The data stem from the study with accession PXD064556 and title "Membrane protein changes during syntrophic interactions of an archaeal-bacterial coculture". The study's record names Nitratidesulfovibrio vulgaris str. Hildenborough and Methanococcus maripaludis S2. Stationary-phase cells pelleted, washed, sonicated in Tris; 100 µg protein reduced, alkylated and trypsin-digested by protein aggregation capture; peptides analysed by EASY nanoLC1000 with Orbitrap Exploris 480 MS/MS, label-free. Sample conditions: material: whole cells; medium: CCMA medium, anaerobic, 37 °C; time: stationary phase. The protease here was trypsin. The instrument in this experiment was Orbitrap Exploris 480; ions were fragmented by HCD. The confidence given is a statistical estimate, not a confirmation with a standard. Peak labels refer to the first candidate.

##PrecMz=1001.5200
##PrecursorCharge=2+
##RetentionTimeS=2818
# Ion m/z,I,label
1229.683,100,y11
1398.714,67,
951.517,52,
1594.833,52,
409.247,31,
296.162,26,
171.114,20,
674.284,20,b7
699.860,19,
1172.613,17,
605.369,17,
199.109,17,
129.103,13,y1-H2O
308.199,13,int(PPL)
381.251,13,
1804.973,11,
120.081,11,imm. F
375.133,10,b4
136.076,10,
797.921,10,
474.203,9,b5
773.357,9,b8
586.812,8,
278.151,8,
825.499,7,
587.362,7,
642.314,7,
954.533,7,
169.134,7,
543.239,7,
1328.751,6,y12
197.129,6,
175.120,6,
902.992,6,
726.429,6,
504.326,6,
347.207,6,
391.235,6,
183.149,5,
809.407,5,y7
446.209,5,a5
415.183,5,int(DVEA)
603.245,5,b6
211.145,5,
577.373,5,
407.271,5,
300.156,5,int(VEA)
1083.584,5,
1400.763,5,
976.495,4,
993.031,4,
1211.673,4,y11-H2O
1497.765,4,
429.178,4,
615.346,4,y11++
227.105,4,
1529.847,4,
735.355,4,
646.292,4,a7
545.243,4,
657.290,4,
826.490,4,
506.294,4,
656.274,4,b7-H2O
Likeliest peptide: AGMDVEAVPPLLSFAVEEK
Probability: 0.90
Chemical formula: C90H144N20O29S
Monoisotopic mass: 2001.0129 Da
Mass error: +6.3 ppm
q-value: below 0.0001
Protein: Hydrogenase, iron-sulfur cluster-binding subunit, putative (DVU_2401, Q729F0)
Location: 469-487
Species: Nitratidesulfovibrio vulgaris
Observed mass: 2001.025 Da
Residues the ladder does not order: A1-D4, P9-L12, S13-K19
Probably co-isolated: TPPLPVPEPVLQAMADATR/2 at m/z 1002.05, with 175.120 y1, 199.109 b2, 296.162 b3, 347.207 y3, 409.247 b4, 605.369 b6, 976.495 y9, 1172.613 y11, 1398.714 y13, 1594.833 y15, 1804.973 y17